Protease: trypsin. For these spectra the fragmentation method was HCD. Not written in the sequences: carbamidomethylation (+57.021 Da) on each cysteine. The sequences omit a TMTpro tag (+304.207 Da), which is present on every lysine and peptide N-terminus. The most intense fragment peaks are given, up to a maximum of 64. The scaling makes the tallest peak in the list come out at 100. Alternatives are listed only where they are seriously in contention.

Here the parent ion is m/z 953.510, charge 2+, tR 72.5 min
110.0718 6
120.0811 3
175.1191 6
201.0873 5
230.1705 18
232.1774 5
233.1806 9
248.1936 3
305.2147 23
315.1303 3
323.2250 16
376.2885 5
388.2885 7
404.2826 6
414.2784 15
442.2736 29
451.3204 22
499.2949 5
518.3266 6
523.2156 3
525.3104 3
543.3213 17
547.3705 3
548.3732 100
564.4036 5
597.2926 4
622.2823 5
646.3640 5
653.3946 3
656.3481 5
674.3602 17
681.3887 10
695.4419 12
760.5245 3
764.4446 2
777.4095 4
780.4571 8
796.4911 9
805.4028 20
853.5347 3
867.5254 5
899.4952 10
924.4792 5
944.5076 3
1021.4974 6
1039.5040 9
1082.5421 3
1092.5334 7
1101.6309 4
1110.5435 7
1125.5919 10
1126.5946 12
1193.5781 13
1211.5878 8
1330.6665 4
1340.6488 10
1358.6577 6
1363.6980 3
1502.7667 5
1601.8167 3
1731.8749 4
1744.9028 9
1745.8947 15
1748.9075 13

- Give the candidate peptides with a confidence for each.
  #1 HTMMFSATFPK	90%

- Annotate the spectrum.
  548.3732 y2, 442.2736 b1, 305.2147 whole tag, 451.3204 y1, 805.4028 b4, 674.3602 b3, 543.3213 b2, 414.2784 a1, 1193.5781 b8-H2O, 695.4419 y3, 1340.6488 b9-H2O, 796.4911 y4, 1039.5040 b6, 1211.5878 b8, 1110.5435 b7, 1092.5334 b7-H2O, 1021.4974 b6-H2O, 110.0718 immonium H, 1358.6577 b9, 646.3640 a3, 867.5254 y5, 656.3481 b3-H2O, 1330.6665 a9, 1101.6309 y7, 597.2926 b8-H2O++, 777.4095 a4, 120.0811 immonium F, 525.3104 b2-H2O, 944.5076 precursor-H2O++, 1363.6980 y9, 1082.5421 a7

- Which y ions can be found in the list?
  y1, y2, y3, y4, y5, y7 and y9.